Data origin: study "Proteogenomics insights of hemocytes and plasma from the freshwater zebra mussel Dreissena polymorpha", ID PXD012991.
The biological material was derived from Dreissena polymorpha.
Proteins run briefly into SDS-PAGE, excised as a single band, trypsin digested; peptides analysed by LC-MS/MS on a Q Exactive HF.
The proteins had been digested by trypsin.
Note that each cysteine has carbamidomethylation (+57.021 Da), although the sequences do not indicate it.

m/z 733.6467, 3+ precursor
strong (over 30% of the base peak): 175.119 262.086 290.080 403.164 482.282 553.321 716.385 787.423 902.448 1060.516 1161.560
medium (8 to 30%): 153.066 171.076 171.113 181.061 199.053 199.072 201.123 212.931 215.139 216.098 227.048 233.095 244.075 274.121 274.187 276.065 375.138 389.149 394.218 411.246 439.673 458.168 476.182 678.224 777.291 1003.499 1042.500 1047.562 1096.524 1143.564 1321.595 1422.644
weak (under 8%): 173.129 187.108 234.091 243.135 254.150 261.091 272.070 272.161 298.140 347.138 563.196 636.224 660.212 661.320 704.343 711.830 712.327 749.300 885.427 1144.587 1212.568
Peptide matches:
#1 CELCDVTCTGTDAYAAHVR | 99%
PTMs: only the fixed ones; Chemical formula: C88H139N27O33S3; Monoisotopic mass: 2197.9191 Da; Mass error: -0.4 ppm; Bonds covered: 17 of 18; Taxon: Dreissena polymorpha; Order not fixed by the main ion series: C1-E2
Assigned peaks: 290.080 -> b2, 262.086 -> a2, 1060.516 -> y10, 553.321 -> y5, 787.423 -> y7, 716.385 -> y6, 902.448 -> y8, 1161.560 -> y11, 403.164 -> b3, 482.282 -> y4, 175.119 -> y1, 276.065 -> internal CD, 389.149 -> internal LCD, 411.246 -> y3, 678.224 -> b5, 1003.499 -> y9, 1321.595 -> y12, 1422.644 -> y13, 215.139 -> internal EL-CO, 274.187 -> y2, 777.291 -> b6, 1042.500 -> y10-H2O, 1143.564 -> y11-H2O, 394.218 -> y7^2, 274.121 -> internal LC, 201.123 -> internal VT, 476.182 -> internal CDVT, 712.327 -> y13^2 isotope, 243.135 -> internal EL, 711.830 -> y13^2, 885.427 -> y8-NH3, 173.129 -> internal VT-CO, 563.196 -> b4, 749.300 -> a6, 660.212 -> b5-H2O, 272.070 -> b2-H2O